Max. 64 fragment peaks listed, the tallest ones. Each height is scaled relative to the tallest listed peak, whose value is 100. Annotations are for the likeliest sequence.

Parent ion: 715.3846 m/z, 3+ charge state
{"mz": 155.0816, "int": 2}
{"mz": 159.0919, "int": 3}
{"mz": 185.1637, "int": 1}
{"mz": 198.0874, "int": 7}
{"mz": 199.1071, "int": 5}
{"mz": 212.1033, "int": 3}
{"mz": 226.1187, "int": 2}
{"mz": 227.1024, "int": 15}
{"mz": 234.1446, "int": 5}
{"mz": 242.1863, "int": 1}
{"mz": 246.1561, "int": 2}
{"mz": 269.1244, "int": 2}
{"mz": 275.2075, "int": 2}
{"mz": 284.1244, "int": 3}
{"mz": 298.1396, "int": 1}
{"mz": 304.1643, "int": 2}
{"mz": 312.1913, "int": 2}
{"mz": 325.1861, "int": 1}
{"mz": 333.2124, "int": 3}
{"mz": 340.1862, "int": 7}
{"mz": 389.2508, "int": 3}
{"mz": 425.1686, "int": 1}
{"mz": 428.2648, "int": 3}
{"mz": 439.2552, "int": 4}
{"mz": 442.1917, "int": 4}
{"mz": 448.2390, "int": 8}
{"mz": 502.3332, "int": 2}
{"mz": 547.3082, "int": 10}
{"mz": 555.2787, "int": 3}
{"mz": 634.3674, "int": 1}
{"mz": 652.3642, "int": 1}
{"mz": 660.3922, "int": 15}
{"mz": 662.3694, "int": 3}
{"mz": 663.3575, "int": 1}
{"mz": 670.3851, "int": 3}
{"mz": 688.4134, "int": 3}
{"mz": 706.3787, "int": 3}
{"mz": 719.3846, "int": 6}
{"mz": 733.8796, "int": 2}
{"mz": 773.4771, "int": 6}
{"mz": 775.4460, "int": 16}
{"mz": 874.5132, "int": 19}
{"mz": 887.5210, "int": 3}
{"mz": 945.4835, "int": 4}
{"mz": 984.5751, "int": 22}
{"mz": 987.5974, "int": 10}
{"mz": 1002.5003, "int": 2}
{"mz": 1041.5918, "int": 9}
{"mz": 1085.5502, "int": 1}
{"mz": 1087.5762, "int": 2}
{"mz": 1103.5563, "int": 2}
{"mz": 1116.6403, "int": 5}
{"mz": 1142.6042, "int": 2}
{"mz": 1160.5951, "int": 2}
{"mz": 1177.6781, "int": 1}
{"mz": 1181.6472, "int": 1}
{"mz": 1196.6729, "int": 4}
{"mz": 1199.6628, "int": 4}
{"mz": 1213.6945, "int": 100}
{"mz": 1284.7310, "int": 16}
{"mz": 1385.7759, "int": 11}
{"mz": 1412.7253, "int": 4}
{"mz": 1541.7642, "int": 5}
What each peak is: 159.0919 (Imm-W); 234.1446 (y2); 242.1863 (b2); 269.1244 (int. GPN); 284.1244 (int. GPE); 325.1861 (int. PNL); 333.2124 (y3); 428.2648 (b3); 442.1917 (int. PEGTG); 448.2390 (y4); 547.3082 (y5); 634.3674 (a5); 652.3642 (int. PNLLVD); 660.3922 (y6); 662.3694 (b5); 719.3846 (b6); 733.8796 (b14-H2O^2); 773.4771 (y7); 887.5210 (y8); 945.4835 (b8); 984.5751 (y9); 1002.5003 (b9); 1041.5918 (y10); 1085.5502 (b10-H2O); 1103.5563 (b10); 1181.6472 (y12-H2O); 1199.6628 (y12)
Leading candidate: KIWSFGPEGTGPNLLVDVSK (prob. 0.99)
Monoisotopic mass: 2143.1314 Da
Intensity explained: 31%
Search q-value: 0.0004
Precursor neutral mass: 2143.132 Da
Order not fixed by the main ion series: K1-I2, S4-F5, P7-E8, S19-K20

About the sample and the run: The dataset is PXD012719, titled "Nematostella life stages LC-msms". Species of origin: Nematostella vectensis. The proteins underwent trypsin digestion. Mass spectrometer: Q Exactive. Note that fragments of known charge are reported as if singly charged.